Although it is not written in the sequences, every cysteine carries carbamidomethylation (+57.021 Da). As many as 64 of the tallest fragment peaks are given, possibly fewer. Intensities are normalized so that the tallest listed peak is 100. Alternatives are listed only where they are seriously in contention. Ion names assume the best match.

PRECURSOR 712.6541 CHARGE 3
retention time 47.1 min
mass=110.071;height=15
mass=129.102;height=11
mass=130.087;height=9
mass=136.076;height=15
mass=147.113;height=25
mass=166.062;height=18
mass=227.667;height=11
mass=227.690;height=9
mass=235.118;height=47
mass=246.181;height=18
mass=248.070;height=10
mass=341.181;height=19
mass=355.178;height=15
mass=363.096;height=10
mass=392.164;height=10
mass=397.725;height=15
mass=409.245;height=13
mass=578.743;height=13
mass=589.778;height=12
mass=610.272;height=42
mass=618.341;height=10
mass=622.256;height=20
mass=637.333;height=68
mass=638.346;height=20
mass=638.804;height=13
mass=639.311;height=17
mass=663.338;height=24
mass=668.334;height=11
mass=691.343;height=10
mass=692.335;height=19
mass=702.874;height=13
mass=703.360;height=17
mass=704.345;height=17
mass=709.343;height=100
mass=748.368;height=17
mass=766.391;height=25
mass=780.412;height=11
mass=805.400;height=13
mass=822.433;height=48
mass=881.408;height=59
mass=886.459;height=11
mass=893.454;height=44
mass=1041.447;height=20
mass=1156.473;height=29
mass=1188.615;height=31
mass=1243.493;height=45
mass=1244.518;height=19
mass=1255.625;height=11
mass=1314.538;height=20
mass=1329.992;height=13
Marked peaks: 147.113 y1, 246.181 y2, 409.245 y3, 637.333 y5, 766.391 y6, 881.408 y7, 1041.447 y8, 1156.473 y9, 578.743 y9^2, 1243.493 y10, 622.256 y10^2, 1314.538 y11, 610.272 b5, 709.343 b6, 355.178 b6^2, 822.433 b7, 893.454 b8, 129.102 y1-H2O, 130.087 y1-NH3, 748.368 y6-H2O, 691.343 b6-H2O, 805.400 b7-NH3, 363.096 internal SN[Deamidated]C, 392.164 internal PMY, 110.071 imm H, 136.076 imm Y
Candidates: {"QAHLCVLASN[Deamidated]CDEPMYVK": 0.99}
Intensity explained: 64%; Cleavages seen: 12 of 17; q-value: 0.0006; From protein: Small ribosomal subunit protein eS12 (RPS12, P25398); Position in protein: 46-63

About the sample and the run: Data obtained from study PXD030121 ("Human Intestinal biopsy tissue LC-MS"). The sample under study is from Homo sapiens. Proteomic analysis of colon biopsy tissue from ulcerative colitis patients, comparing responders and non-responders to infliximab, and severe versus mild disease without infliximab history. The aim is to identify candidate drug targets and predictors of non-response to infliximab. The sample: material: colon biopsy tissue; clinical group: severe ulcerative colitis; treatment: none (no infliximab history). Proteolytic enzyme: trypsin. Spectra were acquired by HCD fragmentation; the instrument was Orbitrap Exploris 480.